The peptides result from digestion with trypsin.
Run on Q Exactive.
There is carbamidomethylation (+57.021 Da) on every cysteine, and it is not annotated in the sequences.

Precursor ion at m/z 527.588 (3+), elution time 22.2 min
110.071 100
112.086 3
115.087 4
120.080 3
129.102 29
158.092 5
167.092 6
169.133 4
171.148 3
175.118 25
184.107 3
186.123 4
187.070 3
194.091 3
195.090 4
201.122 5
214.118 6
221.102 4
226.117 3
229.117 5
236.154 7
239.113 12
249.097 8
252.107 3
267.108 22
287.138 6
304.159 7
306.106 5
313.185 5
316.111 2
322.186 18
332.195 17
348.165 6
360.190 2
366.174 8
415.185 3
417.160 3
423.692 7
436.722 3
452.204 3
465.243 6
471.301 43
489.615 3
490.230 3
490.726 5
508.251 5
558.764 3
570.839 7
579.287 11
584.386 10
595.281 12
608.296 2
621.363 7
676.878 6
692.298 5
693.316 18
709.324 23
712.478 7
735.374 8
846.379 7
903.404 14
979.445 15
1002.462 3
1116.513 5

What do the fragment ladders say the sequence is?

Precursor at m/z 527.588 and 3+, hence neutral mass 1579.742 Da.

y fragments, read from the C-terminus, starting with one water and one proton (19.018):
y1 175.118: +156.100 = R
y2 322.186: +147.068 = F
y(n) 508.251: +186.065 = possibly W, or A + D, or E + G (order not shown)
y(n) 595.281: +87.030 = S
y(n) 709.324: +114.043 = N
y(n) 846.379: +137.055 = H
y(n) 903.404: +57.025 = G
y(n) 1002.462: +99.058 = V
y(n) 1116.513: +114.051 = N
From the final y ion to the full peptide (MH+): 464.24 = a gap of unknown composition

b-ion series, N-terminus onward, starting at 1.007 (a proton):
b2 267.108: +266.101 = possibly E + H (order not shown)
b3 366.174: +99.066 = V
b4 465.243: +99.069 = V
b5 579.287: +114.044 = N
b(n) 735.374: +156.087 = possibly R, or G + V (order not shown)

That gives [266.101 Da]VVNVGHNS[186.065 Da]FR; these steps do not settle the rest.

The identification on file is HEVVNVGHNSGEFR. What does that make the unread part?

HE weighs 266.102, for the gap of 266.101.
GE weighs 186.064, for the gap of 186.065.
Whole peptide: calculated 1579.749 Da, measured 1579.742.

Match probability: 99%
Peak assignments: 175.118 is y1; 322.186 is y2; 226.117 is y3++; 508.251 is y4; 595.281 is y5; 709.324 is y6; 846.379 is y7; 423.692 is y7++; 903.404 is y8; 452.204 is y8++; 1002.462 is y9; 1116.513 is y10; 558.764 is y10++; 608.296 is y11++; 267.108 is b2; 366.174 is b3; 465.243 is b4; 579.287 is b5; 735.374 is b7; 436.722 is b8++; 158.092 is y1-NH3; 692.298 is y6-NH3; 415.185 is y7-NH3++; 249.097 is b2-H2O; 348.165 is b3-H2O; 239.113 is a2; 186.123 is VN-CO internal; 187.070 is GE internal; 201.122 is EV-CO internal; 214.118 is VN internal; 229.117 is EV internal; 252.107 is HN internal; 313.185 is VVN internal; 110.071 is imm H; 112.086 is imm R-NH3; 120.080 is imm F